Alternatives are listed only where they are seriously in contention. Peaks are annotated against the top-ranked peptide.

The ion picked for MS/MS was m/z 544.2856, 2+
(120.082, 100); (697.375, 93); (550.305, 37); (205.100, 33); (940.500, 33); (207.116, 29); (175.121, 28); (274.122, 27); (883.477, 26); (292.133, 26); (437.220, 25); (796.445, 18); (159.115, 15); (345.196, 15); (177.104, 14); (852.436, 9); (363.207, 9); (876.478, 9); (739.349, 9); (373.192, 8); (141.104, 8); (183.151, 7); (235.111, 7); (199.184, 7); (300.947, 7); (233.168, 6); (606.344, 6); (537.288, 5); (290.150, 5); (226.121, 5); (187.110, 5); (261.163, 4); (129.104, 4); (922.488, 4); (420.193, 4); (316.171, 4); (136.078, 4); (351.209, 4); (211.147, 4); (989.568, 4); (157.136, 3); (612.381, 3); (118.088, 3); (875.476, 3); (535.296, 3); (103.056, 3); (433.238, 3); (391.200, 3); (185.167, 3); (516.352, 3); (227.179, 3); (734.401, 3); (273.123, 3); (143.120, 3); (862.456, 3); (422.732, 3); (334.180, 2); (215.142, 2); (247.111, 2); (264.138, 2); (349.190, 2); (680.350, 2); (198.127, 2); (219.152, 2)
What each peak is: 175.121 = y1, 290.150 = y2, 437.220 = y3, 550.305 = y4, 697.375 = y5, 349.190 = y5++, 796.445 = y6, 883.477 = y7, 940.500 = y8, 205.100 = b2, 292.133 = b3, 391.200 = b4, 273.123 = y2-NH3, 420.193 = y3-NH3, 680.350 = y5-NH3, 433.238 = y7-H2O++, 922.488 = y8-H2O, 274.122 = b3-H2O, 373.192 = b4-H2O, 177.104 = a2, 264.138 = a3, 363.207 = a4, 159.115 = int(SV-CO), 187.110 = int(SV), 233.168 = int(FL-CO), 261.163 = int(FL), 316.171 = int(SVF-H2O), 334.180 = int(SVF), 120.082 = imm F
Putative IDs: {"FGSVFLFDR": "good, 90%"}
Modifications: none; Precursor mass error: +6.3 ppm; Cleavages seen: 8 of 8; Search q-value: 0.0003; Taxon: Leuconostoc gasicomitatum; Residues the ladder does not order: none
Probably co-isolated: SFISDWGFK (2+, m/z 543.77): 235.111 = b2, 351.209 = y3, 537.288 = y4, 739.349 = y6, 852.436 = y7

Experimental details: Sample details: material: bacterial cells; medium: meat simulation medium; time: exponential growth phase. Digestion: trypsin. Note that the data were acquired on Q Exactive HF-X with HCD fragmentation.